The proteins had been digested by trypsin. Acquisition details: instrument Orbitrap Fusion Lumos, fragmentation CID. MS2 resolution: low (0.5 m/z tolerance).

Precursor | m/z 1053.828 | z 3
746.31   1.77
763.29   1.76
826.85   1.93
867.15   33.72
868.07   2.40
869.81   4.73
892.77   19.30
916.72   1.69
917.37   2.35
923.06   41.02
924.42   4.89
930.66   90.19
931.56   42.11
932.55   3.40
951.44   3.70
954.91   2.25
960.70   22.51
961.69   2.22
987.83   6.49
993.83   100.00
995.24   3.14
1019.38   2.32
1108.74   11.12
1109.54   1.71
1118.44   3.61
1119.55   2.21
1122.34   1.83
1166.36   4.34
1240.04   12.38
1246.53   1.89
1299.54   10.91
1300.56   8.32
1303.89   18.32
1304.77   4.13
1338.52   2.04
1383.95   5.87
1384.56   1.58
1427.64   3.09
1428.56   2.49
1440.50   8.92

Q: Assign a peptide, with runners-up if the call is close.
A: (tmt)-EGEEATAEAEEK(tmt)QPEEDFQC(cam)IVY (near certain)

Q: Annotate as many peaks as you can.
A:
1299.54  y10
1427.64  y11
892.77  y12^2
917.37  b7
1246.53  b10
867.15  b12^2
930.66  b13^2
1108.74  b16^2
1166.36  b17^2
1240.04  b18^2
1303.89  b19^2
1383.95  b20^2
1440.50  b21^2
1300.56  y10 isotope
1428.56  y11 isotope

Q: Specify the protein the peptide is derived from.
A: Protein flightless-1 homolog (FLII, Q13045), residues 963 to 985.

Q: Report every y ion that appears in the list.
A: y10, y11 and y12.

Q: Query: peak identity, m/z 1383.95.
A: m/z: 1383.95 | Ion: b20^2 | Description: the first 20 residues (EGEEATAEAEEKQPEEDFQC), charge 2+